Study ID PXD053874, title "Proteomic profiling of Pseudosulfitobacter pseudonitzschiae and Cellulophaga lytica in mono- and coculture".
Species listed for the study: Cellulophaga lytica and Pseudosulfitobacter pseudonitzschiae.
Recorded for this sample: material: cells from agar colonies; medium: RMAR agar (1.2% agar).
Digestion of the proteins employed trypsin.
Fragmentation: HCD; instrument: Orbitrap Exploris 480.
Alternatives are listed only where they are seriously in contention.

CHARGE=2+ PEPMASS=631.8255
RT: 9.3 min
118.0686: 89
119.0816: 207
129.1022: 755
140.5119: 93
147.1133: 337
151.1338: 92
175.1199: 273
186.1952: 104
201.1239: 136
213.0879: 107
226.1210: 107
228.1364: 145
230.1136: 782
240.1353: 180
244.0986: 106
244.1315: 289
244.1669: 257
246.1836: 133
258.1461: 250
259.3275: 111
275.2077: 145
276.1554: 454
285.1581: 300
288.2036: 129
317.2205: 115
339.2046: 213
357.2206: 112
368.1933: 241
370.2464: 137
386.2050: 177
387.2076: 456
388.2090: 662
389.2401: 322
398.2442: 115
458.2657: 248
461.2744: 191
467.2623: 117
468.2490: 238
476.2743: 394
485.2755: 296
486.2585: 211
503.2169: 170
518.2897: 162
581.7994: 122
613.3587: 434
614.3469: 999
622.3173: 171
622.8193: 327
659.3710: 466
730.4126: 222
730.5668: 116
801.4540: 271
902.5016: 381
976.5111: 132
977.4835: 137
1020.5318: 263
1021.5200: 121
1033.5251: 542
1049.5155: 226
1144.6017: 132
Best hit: TQMTAAPTSVQK - very strong, 99%
PTMs: none
Precursor error: +2.2 ppm
Matched intensity: 34%
Bonds covered: 7 of 11
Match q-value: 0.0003
Species: Cellulophaga lytica
Observed mass: 1261.636 Da
Labelled peaks:
* 147.11 = y1 +K
* 461.27 = y4 +SVQ
* 659.37 = y6 +PT
* 730.41 = y7 +A
* 801.45 = y8 +A
* 902.50 = y9 +T
* 1033.53 = y10 +M
* 230.11 = b2 +TQ
* 129.10 = y1-18
* 258.15 = y2-17
* 213.09 = b2-17
* 622.82 = precursor-18^2
* 226.12 = TAA-18 internal
* 240.14 = AAP internal
* 244.13 = TAA internal